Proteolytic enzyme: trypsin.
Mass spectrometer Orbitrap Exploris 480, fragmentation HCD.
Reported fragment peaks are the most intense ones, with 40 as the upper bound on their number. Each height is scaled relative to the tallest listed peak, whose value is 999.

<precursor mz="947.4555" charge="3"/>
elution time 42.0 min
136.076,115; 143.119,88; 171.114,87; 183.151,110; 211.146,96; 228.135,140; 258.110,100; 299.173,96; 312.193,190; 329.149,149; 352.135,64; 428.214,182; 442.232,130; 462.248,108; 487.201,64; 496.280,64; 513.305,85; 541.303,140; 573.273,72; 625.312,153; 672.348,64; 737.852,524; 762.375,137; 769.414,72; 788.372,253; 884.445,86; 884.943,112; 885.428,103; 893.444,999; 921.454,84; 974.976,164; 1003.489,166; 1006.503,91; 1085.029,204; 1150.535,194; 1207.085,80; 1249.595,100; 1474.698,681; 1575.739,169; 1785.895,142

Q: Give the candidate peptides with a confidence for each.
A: VAGAEIMYGYPITPQNEIMHYWTR
Estimated confidence: confident, 99%
Runners-up: none

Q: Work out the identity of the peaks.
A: 136.08 is imm(Y); 143.12 is a2; 171.11 is b2; 183.15 is internal PI-CO; 211.15 is internal PI; 228.14 is b3; 258.11 is internal GAE; 299.17 is b4; 312.19 is internal PIT; 329.15 is internal AGAE; 352.14 is internal MYG; 428.21 is b5; 462.25 is y3; 513.31 is a6; 541.30 is b6; 625.31 is y4; 672.35 is b7; 737.85 is y11++; 762.38 is y5; 788.37 is y12++; 884.45 is y14-H2O++; 884.94 is y14-NH3++; 893.44 is y14++; 974.98 is y15++; 1003.49 is y16++; 1006.50 is y7; 1085.03 is y17++; 1150.54 is y18++; 1207.09 is y19++; 1249.60 is y9; 1474.70 is y11; 1575.74 is y12; 1785.90 is y14

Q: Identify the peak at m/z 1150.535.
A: Ion y18++ is the peak at m/z 1150.535: the last 18 residues (MYGYPITPQNEIMHYWTR), charge 2+.

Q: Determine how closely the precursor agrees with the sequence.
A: The computed m/z is 947.4560; the error is therefore -0.5 ppm.

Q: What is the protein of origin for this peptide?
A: 2-oxoglutarate ferredoxin oxidoreductase subunit alpha (SAMN02745219_02100, A0A1M6HUB1, Desulfofundulus thermosubterraneus), residues 26 to 49.

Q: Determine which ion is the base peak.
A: m/z 893.444 corresponds to y14++, i.e. the last 14 residues (PITPQNEIMHYWTR), charge 2+.